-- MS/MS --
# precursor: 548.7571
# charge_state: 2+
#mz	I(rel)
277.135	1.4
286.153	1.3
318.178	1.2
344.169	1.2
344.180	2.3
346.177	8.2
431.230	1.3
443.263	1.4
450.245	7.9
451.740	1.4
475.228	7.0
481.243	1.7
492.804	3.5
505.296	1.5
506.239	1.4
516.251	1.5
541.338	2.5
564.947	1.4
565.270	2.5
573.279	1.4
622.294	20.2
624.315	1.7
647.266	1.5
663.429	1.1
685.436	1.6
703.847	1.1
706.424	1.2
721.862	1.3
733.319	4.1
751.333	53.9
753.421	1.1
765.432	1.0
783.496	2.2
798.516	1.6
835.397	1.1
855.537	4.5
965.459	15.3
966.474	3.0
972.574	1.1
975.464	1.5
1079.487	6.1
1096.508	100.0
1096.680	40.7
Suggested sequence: MK[+86.0368]EGDFQR, 90%
Modified residues: hydroxyisobutyrylation on K2; Theoretical neutral mass: 1095.5019 Da; Explained intensity: 70%; Bonds covered: 5 of 7; Protein: Carnitine O-palmitoyltransferase 1, liver isoform (Cpt1a, P97742); Species: Mus musculus; Measured neutral mass: 1095.500 Da; Cleavage: one end was not made by the enzyme
Ion assignments: [(450.25, "y_3 +FQR"), (565.27, "y_4 +D"), (622.29, "y_5 +G"), (751.33, "y_6 +E"), (965.46, "y_7 +K[+86.0368]"), (346.18, "b_2 +MK[+86.0368]"), (475.23, "b_3 +E"), (647.27, "b_5 +GD"), (286.15, "y_2-NH3"), (733.32, "y_6-H2O"), (318.18, "a_2"), (1096.51, "p")]

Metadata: The analysed material came from Mus musculus. The proteins underwent trypsin digestion. MS instrument: timsTOF Pro. The software merged each recognised isotope cluster into one peak at charge 1.